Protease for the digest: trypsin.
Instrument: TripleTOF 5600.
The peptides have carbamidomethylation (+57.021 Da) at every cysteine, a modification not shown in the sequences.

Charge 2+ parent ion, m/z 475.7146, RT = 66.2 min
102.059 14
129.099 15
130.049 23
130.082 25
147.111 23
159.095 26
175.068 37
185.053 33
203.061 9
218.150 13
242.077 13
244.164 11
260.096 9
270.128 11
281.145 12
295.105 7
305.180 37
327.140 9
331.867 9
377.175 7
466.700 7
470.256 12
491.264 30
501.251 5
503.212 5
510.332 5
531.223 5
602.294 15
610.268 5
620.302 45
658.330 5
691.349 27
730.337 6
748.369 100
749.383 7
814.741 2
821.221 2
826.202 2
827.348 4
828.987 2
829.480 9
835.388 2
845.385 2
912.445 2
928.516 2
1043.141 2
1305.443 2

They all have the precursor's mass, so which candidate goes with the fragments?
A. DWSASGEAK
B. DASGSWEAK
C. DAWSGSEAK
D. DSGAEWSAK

D
b and y ions matched in the spectrum: 3 for A, 4 for B, 3 for C and 8 for D.

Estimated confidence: 99%
Peaks accounted for: 748.369 y7 | 620.302 y5 | 305.180 y3 | 175.068 a2 | 185.053 b2-H2O | 491.264 y4 | 691.349 y6 | 159.095 immonium W | 147.111 y1 | 602.294 y5-H2O | 218.150 y2 | 242.077 b3-H2O | 466.700 prec-H2O(2+) | 835.388 y8